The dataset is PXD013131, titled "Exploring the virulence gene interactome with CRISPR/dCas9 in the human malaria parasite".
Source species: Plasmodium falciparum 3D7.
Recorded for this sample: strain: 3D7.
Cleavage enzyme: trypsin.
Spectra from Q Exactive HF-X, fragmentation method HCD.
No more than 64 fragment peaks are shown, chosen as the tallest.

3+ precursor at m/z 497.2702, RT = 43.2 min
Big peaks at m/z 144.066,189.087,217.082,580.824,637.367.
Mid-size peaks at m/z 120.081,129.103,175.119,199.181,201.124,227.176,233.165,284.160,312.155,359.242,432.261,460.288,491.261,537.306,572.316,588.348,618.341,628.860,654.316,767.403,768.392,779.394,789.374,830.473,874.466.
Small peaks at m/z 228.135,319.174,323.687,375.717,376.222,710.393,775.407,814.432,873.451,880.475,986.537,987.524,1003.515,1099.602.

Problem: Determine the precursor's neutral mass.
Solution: Using (m/z − 1.00728) × 3, the mass is 1488.789 Da.

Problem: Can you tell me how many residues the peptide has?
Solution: The peptide is 13 residues long.

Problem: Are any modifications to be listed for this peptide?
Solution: The answer is no.

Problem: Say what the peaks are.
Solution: 175.119 -> y1+, 189.087 -> a2+, 201.124 -> int. LS, 217.082 -> b2+, 312.155 -> b3-H2O+, 359.242 -> y3+, 460.288 -> y4+, 537.306 -> y9++, 572.316 -> y10-NH3++, 580.824 -> y10++, 588.348 -> y5+, 637.367 -> y11++, 789.374 -> b7+, 830.473 -> y7+

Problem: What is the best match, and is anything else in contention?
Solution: DTLSSREIQTAIR, 0.99

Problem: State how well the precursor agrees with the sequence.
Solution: The m/z calculates to 497.2705, so the error is -0.6 ppm.